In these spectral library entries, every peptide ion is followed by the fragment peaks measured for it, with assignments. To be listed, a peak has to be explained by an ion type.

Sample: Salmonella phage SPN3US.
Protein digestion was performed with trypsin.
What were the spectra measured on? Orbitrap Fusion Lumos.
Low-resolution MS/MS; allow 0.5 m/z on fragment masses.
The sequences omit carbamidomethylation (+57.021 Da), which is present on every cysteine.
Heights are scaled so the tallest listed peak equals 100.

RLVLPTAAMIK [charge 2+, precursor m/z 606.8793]
104.18(28) "imm. M"
129.18(35) "a_1+"
147.17(65) "y_1+"
242.21(9) "a_2+ or y_2-H2O+"
260.22(42) "y_2+"
270.19(7) "b_2+"
341.32(6) "a_3+"
376.30(23) "b_7++"
391.27(14) "y_3+"
411.90(27) "b_8++"
454.38(8) "a_4+"
462.33(8) "y_4+"
482.36(17) "b_4+"
662.43(14) "b_6-H2O+"
680.43(13) "b_6+"
723.52(7) "a_7+"
731.39(9) "y_7+"
751.42(41) "b_7+"
752.46(6) "b_7+ isotope"
794.50(23) "a_8+"
805.48(6) "b_8-NH3+"
822.49(100) "b_8+"
823.48(11) "b_8+ isotope"
925.51(52) "a_9+ or y_9-H2O+"
953.51(99) "b_9+"
954.47(14) "b_9+ isotope"
1066.53(22) "b_10+"
Certainty: very high

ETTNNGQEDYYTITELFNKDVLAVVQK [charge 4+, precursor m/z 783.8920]
136.09(100) "imm. Y"
147.13(10) "y_1+"
231.12(10) "b_2+"
258.13(17) "y_2-NH3+"
275.16(21) "y_2+"
314.15(13) "b_3-H2O+"
374.22(28) "y_3+"
473.22(18) "y_4+"
544.31(31) "y_5+"
600.30(8) "b_6-NH3+"
631.00(13) "y_11++"
657.44(19) "y_6+"
658.44(10) "y_6+ isotope"
687.44(14) "y_12++"
728.26(8) "b_7-NH3+"
738.49(8) "y_7-H2O+"
756.35(13) "y_7+ or b_13-H2O++"
802.65(55) "y_14++"
871.49(12) "y_8+"
909.58(47) "y_16++"
989.29(20) "b_9+"
991.21(24) "y_17++"
999.60(9) "y_9+"
Certainty: very high

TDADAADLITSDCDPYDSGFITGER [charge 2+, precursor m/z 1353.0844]
120.12(12) "imm. F"
175.12(27) "y_1+"
199.21(15) "b_2-H2O+"
217.07(22) "b_2+"
361.12(24) "y_3+"
385.14(28) "b_4-H2O+"
403.17(35) "b_4+"
446.28(11) "a_5+"
456.12(32) "b_5-H2O+"
462.30(58) "y_4+"
474.23(28) "b_5+"
527.23(13) "b_6-H2O+"
557.24(11) "y_5-H2O+"
575.30(14) "y_5+"
642.16(31) "b_7-H2O+"
660.10(53) "b_7+"
722.37(21) "y_6+"
755.28(38) "b_8-H2O+"
773.25(35) "b_8+"
779.45(22) "y_7+"
866.36(99) "y_8+"
868.41(13) "b_9-H2O+"
981.26(14) "y_9+"
1241.44(100) "y_11+"
1242.60(11) "y_11+ isotope"
Certainty: very high

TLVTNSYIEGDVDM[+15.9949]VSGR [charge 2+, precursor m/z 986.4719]
136.21(35) "imm. Y"
175.08(24) "y_1+"
187.17(75) "a_2+"
215.14(100) "b_2+"
296.31(16) "b_3-H2O+"
314.21(23) "b_3+"
319.25(55) "y_3+"
397.30(18) "b_4-H2O+"
415.17(24) "b_4+"
565.28(23) "y_5+"
680.42(15) "y_6+"
779.48(22) "y_7+ or b_7+"
951.38(60) "y_9+"
977.35(17) "precursor-H2O++"
1062.50(15) "y_10-H2O+"
1080.48(54) "y_10+"
1193.62(35) "y_11+ or b_11+"
Certainty: very high

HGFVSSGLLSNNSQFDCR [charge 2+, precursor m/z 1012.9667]
175.12(67) "y_1+"
195.08(92) "b_2+"
324.11(66) "b_3-H2O+"
335.20(100) "y_2+"
342.19(82) "b_3+"
413.20(21) "a_4+"
441.29(58) "b_4+"
450.15(19) "y_3+"
597.32(20) "b_6-H2O+ or y_4+"
725.30(27) "y_5+"
767.46(28) "b_8-H2O+"
785.42(30) "b_8+"
812.39(22) "y_6+"
898.45(35) "b_9+"
1003.96(32) "precursor-H2O++"
1127.53(24) "y_9+"
1240.56(19) "y_10+"
Certainty: very high